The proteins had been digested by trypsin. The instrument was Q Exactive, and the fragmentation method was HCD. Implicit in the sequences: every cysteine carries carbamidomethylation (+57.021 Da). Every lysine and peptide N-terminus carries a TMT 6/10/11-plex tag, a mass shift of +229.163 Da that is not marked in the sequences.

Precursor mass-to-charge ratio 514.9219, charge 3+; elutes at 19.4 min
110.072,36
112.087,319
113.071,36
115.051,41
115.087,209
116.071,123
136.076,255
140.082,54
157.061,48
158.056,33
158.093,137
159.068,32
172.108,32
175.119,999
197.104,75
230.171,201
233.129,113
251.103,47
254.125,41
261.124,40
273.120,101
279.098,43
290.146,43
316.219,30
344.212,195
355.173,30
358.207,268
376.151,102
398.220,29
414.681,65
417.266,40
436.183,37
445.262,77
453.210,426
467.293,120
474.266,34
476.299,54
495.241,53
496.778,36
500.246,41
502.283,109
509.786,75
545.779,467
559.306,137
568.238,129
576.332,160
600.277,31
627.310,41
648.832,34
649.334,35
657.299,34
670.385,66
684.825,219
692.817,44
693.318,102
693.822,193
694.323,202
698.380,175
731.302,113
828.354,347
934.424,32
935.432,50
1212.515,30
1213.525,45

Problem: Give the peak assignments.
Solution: 175.119 [y1 +R]; 290.146 [y2 +D]; 453.210 [y3 +Y]; 568.238 [y4 +D]; 731.302 [y5 +Y]; 828.354 [y6 +P]; 414.681 [y6++]; 600.277 [y10++]; 344.212 [b1 +N]; 445.262 [b2 +T]; 502.283 [b3 +G]; 559.306 [b4 +G]; 358.207 [b5++ +R]; 545.779 [b8++ +PYD]; 627.310 [b9++ +Y]; 684.825 [b10++ +D]; 158.093 [y1-NH3]; 273.120 [y2-NH3]; 436.183 [y3-NH3]; 698.380 [b5-NH3]; 398.220 [b6-NH3++]; 316.219 [a1]; 417.266 [a2]; 115.051 [internal-GG]; 233.129 [internal-PY-CO]; 251.103 [internal-YD-CO]; 261.124 [internal-PY]; 279.098 [internal-YD]; 376.151 [internal-PYD]; 112.087 [immonium R-NH3]; 136.076 [immonium Y]; 230.171 [whole tag]

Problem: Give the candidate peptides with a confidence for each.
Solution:
1) NTGGRPYDYDR, 0.99